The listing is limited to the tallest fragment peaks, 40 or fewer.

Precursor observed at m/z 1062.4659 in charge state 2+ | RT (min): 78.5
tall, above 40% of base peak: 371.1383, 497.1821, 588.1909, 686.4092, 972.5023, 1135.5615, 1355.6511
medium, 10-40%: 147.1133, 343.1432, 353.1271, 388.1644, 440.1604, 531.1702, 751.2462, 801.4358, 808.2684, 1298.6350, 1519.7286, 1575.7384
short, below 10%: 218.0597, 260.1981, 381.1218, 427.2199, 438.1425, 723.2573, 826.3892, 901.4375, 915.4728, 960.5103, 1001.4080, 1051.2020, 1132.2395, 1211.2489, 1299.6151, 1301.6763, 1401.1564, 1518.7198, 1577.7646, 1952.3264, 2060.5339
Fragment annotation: 147.1133 is y1, 218.0597 is internal C[Carbamidomethyl]G, 260.1981 is y2, 371.1383 is b3-17, 381.1218 is internal C[Carbamidomethyl]GY, 388.1644 is b3, 427.2199 is internal PTDL, 438.1425 is internal C[Carbamidomethyl]GYG, 531.1702 is b4-17, 588.1909 is b5-17, 686.4092 is y6, 751.2462 is b6-17, 801.4358 is y7, 808.2684 is b7-17, 915.4728 is y8, 972.5023 is y9, 1135.5615 is y10, 1298.6350 is y11, 1355.6511 is y12, 1518.7198 is y13, 1519.7286 is y13 M+1, 1575.7384 is y14
Top hit: C[Carbamidomethyl]NIC[Carbamidomethyl]GYGYYGNDPTDLIK with an M+1 precursor 90%
Chemical formula: C92H135N23O31S2
Matched intensity: 77%
Backbone bonds with an ion: 12 of 17
Protein's organism: Homo sapiens
Observed mass: 2122.917 Da (M+1 peak)

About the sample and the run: Sample origin: Homo sapiens. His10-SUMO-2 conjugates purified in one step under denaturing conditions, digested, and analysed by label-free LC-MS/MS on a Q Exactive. Peptides were generated by digestion with trypsin. Fragmentation method: HCD.